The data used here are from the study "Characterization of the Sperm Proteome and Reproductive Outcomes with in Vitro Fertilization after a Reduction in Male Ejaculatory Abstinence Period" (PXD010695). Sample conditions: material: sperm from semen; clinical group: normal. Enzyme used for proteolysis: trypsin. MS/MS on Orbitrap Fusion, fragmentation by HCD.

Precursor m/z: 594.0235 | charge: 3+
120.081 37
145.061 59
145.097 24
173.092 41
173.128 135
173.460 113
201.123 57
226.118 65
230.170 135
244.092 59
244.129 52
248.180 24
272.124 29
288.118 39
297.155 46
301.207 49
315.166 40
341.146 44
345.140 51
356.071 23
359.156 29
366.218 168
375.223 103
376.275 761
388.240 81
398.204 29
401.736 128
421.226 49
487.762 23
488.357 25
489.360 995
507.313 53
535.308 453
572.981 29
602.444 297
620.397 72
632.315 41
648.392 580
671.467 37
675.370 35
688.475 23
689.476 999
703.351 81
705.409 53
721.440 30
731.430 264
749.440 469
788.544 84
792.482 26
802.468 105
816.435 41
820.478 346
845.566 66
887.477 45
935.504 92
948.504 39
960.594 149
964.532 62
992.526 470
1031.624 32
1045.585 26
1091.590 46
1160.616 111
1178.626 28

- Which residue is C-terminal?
  Lysine, written K.

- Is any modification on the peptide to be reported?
  Yes, specifically a TMT 6/10/11-plex tag on the N-terminus, deamidation on N7 and a TMT 6/10/11-plex tag on K13.

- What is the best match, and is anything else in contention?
    [TMT6plex]-ASFITAN[Deamidated]GVSLLK[TMT6plex] (99%)

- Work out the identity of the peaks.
  120.081: F immonium
145.097: int(TA-CO)
173.092: int(TA)
173.128: int(SL-CO)
201.123: int(SL)
226.118: int(GVS-H2O)
230.170: whole tag
244.092: int(AN[Deamidated]G)
244.129: int(GVS)
272.124: int(N[Deamidated]GV)
288.118: int(TAN[Deamidated])
301.207: b1
345.140: int(TAN[Deamidated]G)
359.156: int(N[Deamidated]GVS)
376.275: y1
388.240: b2
489.360: y2
507.313: a3
535.308: b3
602.444: y3
620.397: a4
648.392: b4
671.467: y4-H2O
689.476: y4
721.440: a5
731.430: b5-H2O
749.440: b5
788.544: y5
792.482: a6
802.468: b6-H2O
820.478: b6
845.566: y6
935.504: b7
960.594: y7
964.532: a8
992.526: b8
1031.624: y8
1091.590: b9
1160.616: b10-H2O
1178.626: b10

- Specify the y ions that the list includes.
  y1, y2, y3, y4, y5, y6, y7 and y8.